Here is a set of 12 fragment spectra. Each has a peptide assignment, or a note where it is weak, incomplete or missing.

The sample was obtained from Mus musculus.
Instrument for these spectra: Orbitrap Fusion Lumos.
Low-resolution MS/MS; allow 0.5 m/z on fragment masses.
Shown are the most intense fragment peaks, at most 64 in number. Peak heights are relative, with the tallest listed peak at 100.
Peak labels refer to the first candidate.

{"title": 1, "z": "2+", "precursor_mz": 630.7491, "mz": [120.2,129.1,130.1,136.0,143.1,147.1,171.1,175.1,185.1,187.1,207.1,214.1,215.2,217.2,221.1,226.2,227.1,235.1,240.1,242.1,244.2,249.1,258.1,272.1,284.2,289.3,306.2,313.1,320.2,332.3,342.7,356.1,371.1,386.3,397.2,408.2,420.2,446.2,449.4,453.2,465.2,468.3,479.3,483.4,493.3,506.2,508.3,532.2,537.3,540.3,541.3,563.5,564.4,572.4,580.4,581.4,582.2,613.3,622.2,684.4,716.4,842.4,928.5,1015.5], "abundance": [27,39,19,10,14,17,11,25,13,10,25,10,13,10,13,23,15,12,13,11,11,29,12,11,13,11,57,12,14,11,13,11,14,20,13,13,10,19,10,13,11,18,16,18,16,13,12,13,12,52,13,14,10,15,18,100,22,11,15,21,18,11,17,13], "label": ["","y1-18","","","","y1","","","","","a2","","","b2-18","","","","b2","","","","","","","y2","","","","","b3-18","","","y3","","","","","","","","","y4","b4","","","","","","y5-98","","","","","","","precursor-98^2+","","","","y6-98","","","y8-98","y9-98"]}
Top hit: FSDEFS[+79.9663]PSHK (confidence 98%)
Mods: phosphorylation on S6
Elemental formula: C53H74N13O21P
Calculated mass: 1259.4860 Da
Precursor mass error: -1.9 ppm

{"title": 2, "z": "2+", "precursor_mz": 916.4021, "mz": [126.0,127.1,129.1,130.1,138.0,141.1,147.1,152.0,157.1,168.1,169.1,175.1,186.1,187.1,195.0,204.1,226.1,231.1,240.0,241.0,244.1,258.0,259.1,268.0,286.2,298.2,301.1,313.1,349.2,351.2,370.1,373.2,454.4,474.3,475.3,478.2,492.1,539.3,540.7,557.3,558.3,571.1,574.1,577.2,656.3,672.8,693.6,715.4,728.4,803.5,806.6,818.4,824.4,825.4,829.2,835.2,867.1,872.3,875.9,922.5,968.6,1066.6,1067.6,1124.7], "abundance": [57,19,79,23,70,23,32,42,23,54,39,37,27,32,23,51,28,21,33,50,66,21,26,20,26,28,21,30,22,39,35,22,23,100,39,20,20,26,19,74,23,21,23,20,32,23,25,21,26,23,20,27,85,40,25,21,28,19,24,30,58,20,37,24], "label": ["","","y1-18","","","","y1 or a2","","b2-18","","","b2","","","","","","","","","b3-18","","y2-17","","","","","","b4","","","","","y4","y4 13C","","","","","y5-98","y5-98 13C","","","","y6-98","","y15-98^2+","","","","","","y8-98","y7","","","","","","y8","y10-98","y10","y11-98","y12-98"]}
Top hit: SSSSSSSGVGSPAVT[+79.9663]PTEK (confidence 98%)
Mods: phosphorylation on T15
Elemental formula: C70H119N20O35P
Calculated mass: 1830.7884 Da
Precursor mass error: +0.7 ppm

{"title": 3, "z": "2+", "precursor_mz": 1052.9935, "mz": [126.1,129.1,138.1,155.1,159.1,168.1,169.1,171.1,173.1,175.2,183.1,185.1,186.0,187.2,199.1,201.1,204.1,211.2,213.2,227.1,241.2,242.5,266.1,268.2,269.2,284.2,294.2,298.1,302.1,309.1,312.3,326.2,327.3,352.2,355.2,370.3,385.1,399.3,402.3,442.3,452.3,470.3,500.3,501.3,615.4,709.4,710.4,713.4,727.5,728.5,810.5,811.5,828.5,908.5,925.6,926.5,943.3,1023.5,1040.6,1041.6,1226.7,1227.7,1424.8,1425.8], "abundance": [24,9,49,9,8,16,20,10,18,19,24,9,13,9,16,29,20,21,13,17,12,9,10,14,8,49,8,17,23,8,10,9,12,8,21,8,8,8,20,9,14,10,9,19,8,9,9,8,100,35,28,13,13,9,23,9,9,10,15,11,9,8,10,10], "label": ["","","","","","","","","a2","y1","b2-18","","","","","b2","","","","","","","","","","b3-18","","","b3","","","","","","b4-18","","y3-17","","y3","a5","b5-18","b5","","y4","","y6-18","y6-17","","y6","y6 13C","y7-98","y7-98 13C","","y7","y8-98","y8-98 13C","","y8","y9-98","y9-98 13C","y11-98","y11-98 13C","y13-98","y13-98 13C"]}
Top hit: AETAPLPTSVDDT[+79.9663]PEVLNR (confidence 65%); AETAPLPTS[+79.9663]VDDTPEVLNR (confidence 25%); AETAPLPT[+79.9663]SVDDTPEVLNR (confidence 5%)
These differ only in where the modification sits.

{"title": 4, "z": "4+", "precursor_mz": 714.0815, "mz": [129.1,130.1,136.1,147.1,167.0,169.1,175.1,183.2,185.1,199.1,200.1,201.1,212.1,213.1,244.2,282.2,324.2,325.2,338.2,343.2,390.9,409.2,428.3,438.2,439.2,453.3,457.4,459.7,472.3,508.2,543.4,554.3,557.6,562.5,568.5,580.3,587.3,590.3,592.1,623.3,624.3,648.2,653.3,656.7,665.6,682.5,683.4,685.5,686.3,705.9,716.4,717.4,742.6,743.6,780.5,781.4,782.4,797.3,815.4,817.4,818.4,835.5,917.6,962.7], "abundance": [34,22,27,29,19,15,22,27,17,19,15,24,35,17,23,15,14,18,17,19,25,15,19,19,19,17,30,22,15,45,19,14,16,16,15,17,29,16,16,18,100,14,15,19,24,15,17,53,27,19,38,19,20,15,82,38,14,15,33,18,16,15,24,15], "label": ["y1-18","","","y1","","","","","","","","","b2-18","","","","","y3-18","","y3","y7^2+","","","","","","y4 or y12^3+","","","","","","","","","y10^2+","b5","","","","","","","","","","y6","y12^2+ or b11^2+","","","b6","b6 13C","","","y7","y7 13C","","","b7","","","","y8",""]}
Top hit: KTEEVEVES[+79.9663]EEDPILEHPPENPVK (confidence 99%)
Mods: phosphorylation on S9
Elemental formula: C120H190N29O49P
Calculated mass: 2852.3005 Da
Precursor mass error: -1.3 ppm

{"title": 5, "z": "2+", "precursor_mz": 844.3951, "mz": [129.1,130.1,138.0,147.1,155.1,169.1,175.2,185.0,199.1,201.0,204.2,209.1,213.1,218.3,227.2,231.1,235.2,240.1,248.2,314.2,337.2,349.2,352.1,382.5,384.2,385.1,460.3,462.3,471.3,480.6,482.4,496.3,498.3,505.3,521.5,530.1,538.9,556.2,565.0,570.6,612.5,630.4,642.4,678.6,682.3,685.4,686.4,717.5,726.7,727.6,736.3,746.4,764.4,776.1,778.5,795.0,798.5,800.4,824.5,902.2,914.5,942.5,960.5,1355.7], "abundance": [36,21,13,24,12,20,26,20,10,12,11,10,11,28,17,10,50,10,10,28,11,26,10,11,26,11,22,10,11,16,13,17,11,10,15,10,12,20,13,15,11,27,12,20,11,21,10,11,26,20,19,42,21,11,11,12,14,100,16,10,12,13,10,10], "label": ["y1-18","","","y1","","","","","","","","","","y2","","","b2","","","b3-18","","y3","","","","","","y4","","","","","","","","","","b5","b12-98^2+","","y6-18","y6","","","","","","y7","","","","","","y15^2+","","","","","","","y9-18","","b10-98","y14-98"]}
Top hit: HPPGS[+79.9663]SITNSPALMAK (confidence 40%); HPPGSSITNS[+79.9663]PALMAK (confidence 30%); HPPGSS[+79.9663]ITNSPALMAK (confidence 15%); HPPGSSIT[+79.9663]NSPALMAK (confidence 10%)
These differ only in where the modification sits.

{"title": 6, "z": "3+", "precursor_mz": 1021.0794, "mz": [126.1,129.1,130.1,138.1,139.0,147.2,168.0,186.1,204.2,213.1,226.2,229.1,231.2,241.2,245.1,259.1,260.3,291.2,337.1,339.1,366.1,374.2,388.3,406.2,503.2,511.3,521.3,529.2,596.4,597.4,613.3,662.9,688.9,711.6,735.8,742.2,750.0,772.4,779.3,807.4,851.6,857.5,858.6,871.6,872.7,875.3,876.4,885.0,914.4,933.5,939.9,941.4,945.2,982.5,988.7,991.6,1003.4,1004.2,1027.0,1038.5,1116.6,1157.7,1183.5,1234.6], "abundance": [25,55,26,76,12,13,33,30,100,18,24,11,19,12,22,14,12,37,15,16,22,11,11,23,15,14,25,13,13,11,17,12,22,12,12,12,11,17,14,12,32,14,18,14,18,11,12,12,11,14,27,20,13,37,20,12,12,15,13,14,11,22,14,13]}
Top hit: unassigned

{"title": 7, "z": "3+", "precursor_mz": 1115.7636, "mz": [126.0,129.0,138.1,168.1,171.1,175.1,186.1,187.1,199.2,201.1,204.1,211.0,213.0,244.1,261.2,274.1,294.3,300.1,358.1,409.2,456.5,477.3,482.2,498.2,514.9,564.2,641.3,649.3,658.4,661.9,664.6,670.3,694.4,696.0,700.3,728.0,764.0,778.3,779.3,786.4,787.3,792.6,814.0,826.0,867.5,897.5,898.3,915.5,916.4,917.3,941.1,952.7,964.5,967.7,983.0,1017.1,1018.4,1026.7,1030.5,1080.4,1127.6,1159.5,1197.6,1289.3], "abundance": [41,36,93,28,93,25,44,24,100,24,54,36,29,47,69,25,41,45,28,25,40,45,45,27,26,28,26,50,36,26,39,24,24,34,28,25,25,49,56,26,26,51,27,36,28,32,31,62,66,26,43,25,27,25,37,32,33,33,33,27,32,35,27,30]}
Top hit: unidentified

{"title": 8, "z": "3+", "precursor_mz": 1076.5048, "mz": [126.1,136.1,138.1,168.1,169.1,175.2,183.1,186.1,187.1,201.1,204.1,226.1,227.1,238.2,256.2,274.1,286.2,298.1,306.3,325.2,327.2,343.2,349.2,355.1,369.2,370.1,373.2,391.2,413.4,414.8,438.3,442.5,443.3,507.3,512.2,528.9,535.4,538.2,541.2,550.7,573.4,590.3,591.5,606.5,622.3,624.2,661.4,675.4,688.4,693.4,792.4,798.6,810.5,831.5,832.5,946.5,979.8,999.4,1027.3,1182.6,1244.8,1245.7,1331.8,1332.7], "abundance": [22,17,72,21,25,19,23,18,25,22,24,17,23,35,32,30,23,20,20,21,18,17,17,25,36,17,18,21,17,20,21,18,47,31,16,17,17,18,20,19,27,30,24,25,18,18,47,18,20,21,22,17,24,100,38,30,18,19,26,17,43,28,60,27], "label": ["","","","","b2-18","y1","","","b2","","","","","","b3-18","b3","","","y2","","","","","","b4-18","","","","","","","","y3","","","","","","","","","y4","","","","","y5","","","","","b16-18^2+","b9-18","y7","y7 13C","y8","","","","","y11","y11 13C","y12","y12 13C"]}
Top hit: EGSLSPASVSSDTLS[+79.9663]DLGISGLQDGLAFHMR (confidence 30%); EGSLSPASVSS[+79.9663]DTLSDLGISGLQDGLAFHMR (confidence 15%); EGSLSPASVS[+79.9663]SDTLSDLGISGLQDGLAFHMR (confidence 15%); EGSLSPASVSSDT[+79.9663]LSDLGISGLQDGLAFHMR (confidence 10%); anything else (confidence 30%)
These differ only in where the modification sits.

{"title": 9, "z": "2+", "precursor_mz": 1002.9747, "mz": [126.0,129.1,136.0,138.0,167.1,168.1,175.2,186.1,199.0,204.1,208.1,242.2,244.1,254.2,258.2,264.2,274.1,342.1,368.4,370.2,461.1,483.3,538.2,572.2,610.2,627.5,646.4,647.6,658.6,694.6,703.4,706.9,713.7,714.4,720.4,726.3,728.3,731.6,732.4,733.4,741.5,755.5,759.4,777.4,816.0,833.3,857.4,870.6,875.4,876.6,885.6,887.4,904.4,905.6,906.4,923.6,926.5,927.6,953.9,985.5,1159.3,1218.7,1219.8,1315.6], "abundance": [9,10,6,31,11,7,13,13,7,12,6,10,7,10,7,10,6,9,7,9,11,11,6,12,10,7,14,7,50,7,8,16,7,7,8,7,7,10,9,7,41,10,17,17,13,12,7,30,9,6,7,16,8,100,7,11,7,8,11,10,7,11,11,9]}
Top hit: no peptide assigned

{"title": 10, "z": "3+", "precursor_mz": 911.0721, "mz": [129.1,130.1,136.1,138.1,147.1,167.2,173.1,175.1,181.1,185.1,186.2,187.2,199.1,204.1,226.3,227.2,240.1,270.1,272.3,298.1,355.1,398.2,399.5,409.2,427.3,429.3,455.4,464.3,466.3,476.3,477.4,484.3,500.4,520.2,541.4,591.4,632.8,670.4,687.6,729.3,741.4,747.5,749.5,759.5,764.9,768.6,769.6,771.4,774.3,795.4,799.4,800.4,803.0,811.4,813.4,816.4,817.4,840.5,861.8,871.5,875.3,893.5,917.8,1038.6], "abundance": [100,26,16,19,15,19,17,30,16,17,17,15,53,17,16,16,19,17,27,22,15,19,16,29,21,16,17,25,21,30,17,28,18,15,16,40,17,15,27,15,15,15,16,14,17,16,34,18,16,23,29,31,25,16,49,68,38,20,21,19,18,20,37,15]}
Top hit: no peptide assigned

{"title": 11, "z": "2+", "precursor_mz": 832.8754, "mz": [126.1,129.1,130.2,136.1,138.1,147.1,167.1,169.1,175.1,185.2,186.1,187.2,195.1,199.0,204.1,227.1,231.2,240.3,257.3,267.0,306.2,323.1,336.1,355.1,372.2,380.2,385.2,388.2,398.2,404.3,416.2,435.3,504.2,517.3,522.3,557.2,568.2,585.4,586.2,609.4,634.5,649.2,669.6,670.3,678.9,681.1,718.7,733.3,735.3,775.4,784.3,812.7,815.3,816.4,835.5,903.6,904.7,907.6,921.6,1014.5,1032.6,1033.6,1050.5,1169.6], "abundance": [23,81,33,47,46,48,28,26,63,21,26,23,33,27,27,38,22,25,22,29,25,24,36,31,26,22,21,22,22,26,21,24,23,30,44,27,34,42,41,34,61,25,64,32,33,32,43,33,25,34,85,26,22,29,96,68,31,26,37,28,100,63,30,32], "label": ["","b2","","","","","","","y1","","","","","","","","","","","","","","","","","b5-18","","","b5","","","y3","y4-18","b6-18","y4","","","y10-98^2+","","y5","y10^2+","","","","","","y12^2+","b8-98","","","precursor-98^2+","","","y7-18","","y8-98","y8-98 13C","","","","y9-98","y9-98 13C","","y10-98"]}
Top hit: AGTPAHES[+79.9663]PQSSIFR (confidence 85%); AGTPAHESPQS[+79.9663]SIFR (confidence 5%)
These differ only in where the modification sits.
Mods: phosphorylation on S8
Elemental formula: C68H106N21O26P
Calculated mass: 1663.7355 Da
Precursor mass error: +0.4 ppm

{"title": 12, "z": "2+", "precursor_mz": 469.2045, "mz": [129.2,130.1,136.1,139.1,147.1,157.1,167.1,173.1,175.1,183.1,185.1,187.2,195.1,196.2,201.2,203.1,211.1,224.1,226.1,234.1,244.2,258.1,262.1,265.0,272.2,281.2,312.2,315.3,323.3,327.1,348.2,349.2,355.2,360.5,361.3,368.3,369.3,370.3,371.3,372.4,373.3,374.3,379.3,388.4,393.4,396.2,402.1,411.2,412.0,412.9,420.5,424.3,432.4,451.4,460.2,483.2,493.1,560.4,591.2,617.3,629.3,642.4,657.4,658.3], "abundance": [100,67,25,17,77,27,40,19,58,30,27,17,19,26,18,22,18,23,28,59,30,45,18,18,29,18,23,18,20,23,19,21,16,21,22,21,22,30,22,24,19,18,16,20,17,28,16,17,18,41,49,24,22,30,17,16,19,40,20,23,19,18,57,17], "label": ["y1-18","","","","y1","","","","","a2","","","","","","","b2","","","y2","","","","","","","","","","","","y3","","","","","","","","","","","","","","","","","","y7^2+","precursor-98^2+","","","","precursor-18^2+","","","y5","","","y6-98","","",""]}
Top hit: LPS[+79.9663]PNDSK (confidence 99%)
Mods: phosphorylation on S3
Elemental formula: C36H61N10O17P
Calculated mass: 936.3954 Da
Precursor mass error: -1.0 ppm